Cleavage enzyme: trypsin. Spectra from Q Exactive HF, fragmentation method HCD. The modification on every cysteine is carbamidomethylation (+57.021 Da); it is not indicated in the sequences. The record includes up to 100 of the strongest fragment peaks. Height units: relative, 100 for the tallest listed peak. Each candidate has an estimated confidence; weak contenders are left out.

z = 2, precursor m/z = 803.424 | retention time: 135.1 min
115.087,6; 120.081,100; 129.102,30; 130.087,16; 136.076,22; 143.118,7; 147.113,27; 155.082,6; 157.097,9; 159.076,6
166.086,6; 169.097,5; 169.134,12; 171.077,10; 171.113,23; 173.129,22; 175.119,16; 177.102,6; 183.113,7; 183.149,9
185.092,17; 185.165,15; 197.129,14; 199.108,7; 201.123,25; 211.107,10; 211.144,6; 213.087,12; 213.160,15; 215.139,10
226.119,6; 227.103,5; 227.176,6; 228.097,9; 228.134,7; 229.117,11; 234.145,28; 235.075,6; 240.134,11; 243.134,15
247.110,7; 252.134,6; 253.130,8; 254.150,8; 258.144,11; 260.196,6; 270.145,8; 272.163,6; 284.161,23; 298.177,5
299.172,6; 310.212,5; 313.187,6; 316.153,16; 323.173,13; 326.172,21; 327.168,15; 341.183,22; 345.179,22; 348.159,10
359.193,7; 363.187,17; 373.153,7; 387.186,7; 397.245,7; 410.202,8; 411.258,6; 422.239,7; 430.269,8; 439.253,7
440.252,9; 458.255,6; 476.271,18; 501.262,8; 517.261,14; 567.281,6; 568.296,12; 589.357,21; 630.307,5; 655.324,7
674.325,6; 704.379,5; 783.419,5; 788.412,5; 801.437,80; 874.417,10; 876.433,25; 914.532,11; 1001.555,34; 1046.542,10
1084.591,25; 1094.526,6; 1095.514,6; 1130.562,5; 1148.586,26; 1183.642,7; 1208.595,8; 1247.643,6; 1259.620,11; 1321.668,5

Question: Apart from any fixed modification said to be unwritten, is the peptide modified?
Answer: The answer is yes: oxidation on M6.

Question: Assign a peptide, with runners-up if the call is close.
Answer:
  LGSTVM[Oxidation]SLPDLLESK - 0.99

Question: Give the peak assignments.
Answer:
ion	m/z
y7	801.437
y9	1001.555
y1-H2O	129.102
y2	234.145
y1	147.113
y10	1148.586
y10-CH4SO	1084.591
b2	171.113
b4-H2O	341.183
y3-H2O	345.179
y5	589.357
int. LPD	326.172
y4	476.271
y3	363.187
y1-NH3	130.087
int. PDLLE	568.296
b3-H2O	240.134
b3	258.144
y8	914.532
int. TVM[Oxidation]	348.159
b5-H2O	440.252
a5	430.269
int. LPDL	439.253
b4	359.193
a2	143.118
y11	1247.643
b7-H2O	674.325
b5	458.255
b11	1130.562
y7-H2O	783.419
y6	704.379
int. SLP	298.177